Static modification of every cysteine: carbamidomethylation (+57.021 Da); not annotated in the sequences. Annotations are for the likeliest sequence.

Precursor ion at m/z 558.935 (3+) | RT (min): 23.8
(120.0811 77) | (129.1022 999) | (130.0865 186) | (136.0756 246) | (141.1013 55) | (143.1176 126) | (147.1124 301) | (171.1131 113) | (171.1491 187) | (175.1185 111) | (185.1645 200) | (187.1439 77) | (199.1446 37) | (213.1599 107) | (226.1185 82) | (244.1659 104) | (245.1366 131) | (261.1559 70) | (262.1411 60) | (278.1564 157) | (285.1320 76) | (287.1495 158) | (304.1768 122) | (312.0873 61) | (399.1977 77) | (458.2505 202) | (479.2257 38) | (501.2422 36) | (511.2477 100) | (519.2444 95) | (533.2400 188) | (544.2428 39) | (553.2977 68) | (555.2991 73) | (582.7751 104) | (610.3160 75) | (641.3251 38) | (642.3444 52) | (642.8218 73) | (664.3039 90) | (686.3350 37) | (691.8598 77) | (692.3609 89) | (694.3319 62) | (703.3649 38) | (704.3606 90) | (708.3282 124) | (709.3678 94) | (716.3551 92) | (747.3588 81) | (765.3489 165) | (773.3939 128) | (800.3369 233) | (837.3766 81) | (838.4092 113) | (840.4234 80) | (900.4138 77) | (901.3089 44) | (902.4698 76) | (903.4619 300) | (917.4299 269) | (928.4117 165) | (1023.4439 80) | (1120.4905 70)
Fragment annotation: 147.1124: y1 +K; 479.2257: y4 +CAT; 708.3282: y6 +TQ; 837.3766: y7 +E; 1023.4439: y9 +GE; 1120.4905: y10 +P; 304.1768: b2 +FR; 458.2505: b4 +PG; 555.2991: b5 +P; 278.1564: b5^2; 709.3678: b7 +PG; 838.4092: b8 +E; 129.1022: y1-H2O; 130.0865: y1-NH3; 287.1495: b2-NH3; 692.3609: b7-NH3; 120.0811: F immonium
Plausible peptides:
- FRPGPPGEETQCATK, probability 99%
PTMs: only the fixed ones | Elemental formula: C71H111N21O24S | Matched intensity: 38% | Protein: Ribosomal RNA-processing protein 43 (100115773, A0A7M7G1S4) | Species: Nasonia vitripennis | Order not shown by the fragments: F1-R2, P3-G4, T10-Q11, C12-T14

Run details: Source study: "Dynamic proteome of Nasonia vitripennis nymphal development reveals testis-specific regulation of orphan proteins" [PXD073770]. The sample originates from Nasonia vitripennis. Protein digestion was performed with trypsin. The data come from Q Exactive HF.